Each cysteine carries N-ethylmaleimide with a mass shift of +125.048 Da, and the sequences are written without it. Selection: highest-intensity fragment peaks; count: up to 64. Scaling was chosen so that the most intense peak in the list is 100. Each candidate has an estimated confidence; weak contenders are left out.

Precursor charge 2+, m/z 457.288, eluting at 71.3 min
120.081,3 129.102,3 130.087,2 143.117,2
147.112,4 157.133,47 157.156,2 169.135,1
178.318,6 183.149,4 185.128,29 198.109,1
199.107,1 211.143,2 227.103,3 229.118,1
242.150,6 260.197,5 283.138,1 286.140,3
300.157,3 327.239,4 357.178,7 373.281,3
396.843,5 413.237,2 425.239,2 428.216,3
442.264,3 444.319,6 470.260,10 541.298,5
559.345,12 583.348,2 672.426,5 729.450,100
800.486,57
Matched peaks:
ion	m/z
y1 +K	147.112
y2 +L	260.197
y3 +L	373.281
y4 +A	444.319
y5 +D	559.345
y6 +I	672.426
y7 +G	729.450
y8 +A	800.486
b2 +LA	185.128
b3 +G	242.150
b5 +ID	470.260
b6 +A	541.298
y1-18	129.102
y1-17	130.087
a2	157.133
a5	442.264
ID internal	229.118
GID internal	286.140
IDA internal	300.157
AGID internal	357.178
IDAL internal	413.237
What it could be:
1. LAGIDALLK - 0.99
Mods: none
Bonds covered: 8 of 8
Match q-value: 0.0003

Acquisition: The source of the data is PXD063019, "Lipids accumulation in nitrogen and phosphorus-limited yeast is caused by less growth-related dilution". Species listed for the study: Yarrowia lipolytica and Rhodotorula toruloides. Conditions of this sample: strain: IFO0880; material: cells; method: label-free data-dependent acquisition, Orbitrap Fusion Lumos. Digested with trypsin. How were the ions fragmented? By HCD.